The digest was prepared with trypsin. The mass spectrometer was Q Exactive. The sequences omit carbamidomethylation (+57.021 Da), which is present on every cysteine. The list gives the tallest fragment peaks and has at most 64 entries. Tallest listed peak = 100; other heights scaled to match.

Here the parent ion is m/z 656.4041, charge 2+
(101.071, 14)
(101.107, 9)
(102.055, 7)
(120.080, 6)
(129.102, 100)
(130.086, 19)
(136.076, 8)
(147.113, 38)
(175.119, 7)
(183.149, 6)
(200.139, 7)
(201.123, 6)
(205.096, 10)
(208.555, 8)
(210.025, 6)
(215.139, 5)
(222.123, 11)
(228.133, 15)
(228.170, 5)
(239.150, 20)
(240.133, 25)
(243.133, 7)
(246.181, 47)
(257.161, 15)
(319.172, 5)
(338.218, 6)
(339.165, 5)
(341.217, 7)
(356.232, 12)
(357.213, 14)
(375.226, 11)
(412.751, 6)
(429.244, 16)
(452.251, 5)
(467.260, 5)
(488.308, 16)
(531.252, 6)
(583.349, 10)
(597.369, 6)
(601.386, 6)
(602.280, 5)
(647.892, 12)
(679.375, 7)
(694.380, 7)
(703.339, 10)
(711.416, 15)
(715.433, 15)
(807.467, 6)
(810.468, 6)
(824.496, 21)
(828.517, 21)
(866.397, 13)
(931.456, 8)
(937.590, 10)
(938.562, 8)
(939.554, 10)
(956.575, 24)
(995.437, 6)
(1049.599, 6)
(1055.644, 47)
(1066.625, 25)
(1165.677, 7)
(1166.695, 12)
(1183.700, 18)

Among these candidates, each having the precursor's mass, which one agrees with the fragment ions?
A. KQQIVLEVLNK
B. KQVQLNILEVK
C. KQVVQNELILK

Chosen: B (KQVQLNILEVK). b and y ion matches: 9 for A, 19 for B and 8 for C.

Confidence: 99%
Peak annotations: imm Q (101.071) | a1 (101.107) | imm E (102.055) | y1-18 (129.102) | y1-17 (130.086) | y1 (147.113) | int(QV-28) (200.139) | int(LE-28) (215.139) | int(QV) (228.133) | y2-18 (228.170) | b2-18 (239.150) | b2-17 (240.133) | int(LE) (243.133) | y2 (246.181) | b2 (257.161) | b3-18 (338.218) | int(VQL) (341.217) | b3 (356.232) | y3-18 (357.213) | y3 (375.226) | b7(2+) (412.751) | b4-17 (467.260) | y4 (488.308) | b10(2+) (583.349) | b5 (597.369) | y5 (601.386) | precursor-17(2+) (647.892) | b6-17 (694.380) | b6 (711.416) | y6 (715.433) | b7-17 (807.467) | b7 (824.496) | y7 (828.517) | b8 (937.590) | y8-18 (938.562) | y8-17 (939.554) | y8 (956.575) | b9-17 (1049.599) | y9 (1055.644) | b9 (1066.625) | y10 (1183.700)
Apparently also in the isolation window: FGLEYTAPDGSR, 2+, precursor 656.81. Ions: y1 (175.119) | b2 (205.096) | y3 (319.172) | y5 (531.252) | y7 (703.339) | y8 (866.397) | y9 (995.437)